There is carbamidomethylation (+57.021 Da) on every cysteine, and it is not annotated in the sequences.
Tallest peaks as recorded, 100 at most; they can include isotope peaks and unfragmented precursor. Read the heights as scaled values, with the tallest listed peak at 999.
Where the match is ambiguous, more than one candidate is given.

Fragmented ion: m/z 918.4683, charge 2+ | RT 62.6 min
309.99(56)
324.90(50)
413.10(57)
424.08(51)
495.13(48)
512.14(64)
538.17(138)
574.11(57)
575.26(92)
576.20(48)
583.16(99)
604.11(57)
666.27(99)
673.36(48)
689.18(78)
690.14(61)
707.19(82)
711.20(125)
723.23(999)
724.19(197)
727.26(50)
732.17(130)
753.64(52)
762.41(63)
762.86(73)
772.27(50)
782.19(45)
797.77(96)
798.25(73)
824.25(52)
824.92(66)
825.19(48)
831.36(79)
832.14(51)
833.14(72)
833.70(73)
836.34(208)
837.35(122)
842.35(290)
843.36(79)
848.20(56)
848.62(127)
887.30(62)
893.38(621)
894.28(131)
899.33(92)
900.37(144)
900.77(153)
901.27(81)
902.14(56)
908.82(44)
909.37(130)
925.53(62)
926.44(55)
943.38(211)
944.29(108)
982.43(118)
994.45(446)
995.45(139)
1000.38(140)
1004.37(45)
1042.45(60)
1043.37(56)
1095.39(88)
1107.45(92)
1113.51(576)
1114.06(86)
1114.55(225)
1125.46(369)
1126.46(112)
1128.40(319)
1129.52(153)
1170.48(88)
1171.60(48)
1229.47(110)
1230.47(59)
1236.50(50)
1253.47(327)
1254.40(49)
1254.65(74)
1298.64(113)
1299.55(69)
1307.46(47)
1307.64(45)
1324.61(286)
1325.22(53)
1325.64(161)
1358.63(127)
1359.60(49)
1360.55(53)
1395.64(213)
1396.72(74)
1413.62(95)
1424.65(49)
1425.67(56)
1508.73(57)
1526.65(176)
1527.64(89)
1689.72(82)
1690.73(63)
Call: AVAAQAAQMTGIGQDIYK
Chance of being right: 99%
Mods: none | Calculated monoisotopic mass: 1834.9247 Da | Precursor error: -1.5 ppm | Share of listed intensity explained: 66% | Bond coverage: 15 of 17 | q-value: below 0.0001 | Observed mass: 1834.922 Da
Fragment ions: 309.99 y2, 413.10 a5, 424.08 b5-NH3, 495.13 b6-NH3, 512.14 b6, 538.17 y4, 583.16 b7, 666.27 y5, 711.20 b8, 723.23 y6, 724.19 y6 M+1, 762.41 y14^2, 797.77 y15^2, 836.34 y7, 837.35 y7 M+1, 842.35 b9, 843.36 b9 M+1, 893.38 y8, 894.28 y8 M+1, 909.37 parent-H2O^2, 943.38 b10, 944.29 b10 M+1, 982.43 b11-H2O, 994.45 y9, 995.45 y9 M+1, 1000.38 b11, 1095.39 b12-H2O, 1107.45 y10-H2O, 1113.51 b12, 1125.46 y10, 1126.46 y10 M+1, 1170.48 b13, 1171.60 b13 M+1, 1236.50 y11-NH3, 1253.47 y11, 1254.40 y11 M+1, 1298.64 b14, 1299.55 b14 M+1, 1307.46 y12-NH3, 1324.61 y12, 1395.64 y13, 1396.72 y13 M+1, 1413.62 b15, 1508.73 b16-H2O, 1526.65 b16, 1527.64 b16 M+1, 1689.72 b17, 1690.73 b17 M+1

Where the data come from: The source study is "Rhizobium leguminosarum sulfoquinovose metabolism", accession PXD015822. Sample species: Rhizobium cf. leguminosarum. Experimental condition: material: whole cell lysate; treatment: sulfoquinovose. Protease: trypsin. MS2 spectra: CID, acquired on LTQ Orbitrap Elite. Expect fragment mass errors of up to 0.5 m/z.